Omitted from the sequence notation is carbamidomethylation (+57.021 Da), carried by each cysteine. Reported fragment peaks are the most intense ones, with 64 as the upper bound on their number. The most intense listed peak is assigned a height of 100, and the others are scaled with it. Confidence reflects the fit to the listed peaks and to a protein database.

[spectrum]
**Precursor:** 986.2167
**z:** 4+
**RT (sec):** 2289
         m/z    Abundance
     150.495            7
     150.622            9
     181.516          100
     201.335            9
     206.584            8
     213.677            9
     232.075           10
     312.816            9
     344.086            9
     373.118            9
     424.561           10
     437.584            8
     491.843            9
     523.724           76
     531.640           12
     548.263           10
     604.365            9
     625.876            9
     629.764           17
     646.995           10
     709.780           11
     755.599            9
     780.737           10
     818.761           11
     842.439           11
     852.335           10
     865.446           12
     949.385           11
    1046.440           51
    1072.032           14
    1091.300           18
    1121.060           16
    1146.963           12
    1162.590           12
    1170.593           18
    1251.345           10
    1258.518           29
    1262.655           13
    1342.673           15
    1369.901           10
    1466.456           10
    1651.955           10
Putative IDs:
1. QFNIASLNDRKPVDADDELVVIACPDPPGAEECMR 60%
Peak identities:
m/z 523.724: y9++
m/z 1046.440: y9+
m/z 1258.518: y11+
m/z 1170.593: b21++
m/z 629.764: y11++
m/z 1121.060: b20++
m/z 1342.673: b24++
m/z 1262.655: b23++
m/z 949.385: y8+
m/z 709.780: y12++
m/z 780.737: b21+++
m/z 232.075: int. AC
m/z 852.335: y7+
m/z 373.118: int. CPD

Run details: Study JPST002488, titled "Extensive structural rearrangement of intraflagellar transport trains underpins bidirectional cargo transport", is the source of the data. This sample is of Chlamydomonas reinhardtii origin. Sample details: strain: CC-4422 (dhc1b-3, mt+); genotype: dhc1b-3 temperature-sensitive dynein-2 heavy chain mutant; material: cilia; treatment: 34 °C for 10 hours, in situ DSSO cross-linking; medium: Tris-acetate-phosphate (TAP); extract: DSSO cross-linked peptides, size exclusion chromatography fraction; fraction: SEC B2. Proteins were digested with trypsin. MS instrument: Orbitrap Eclipse.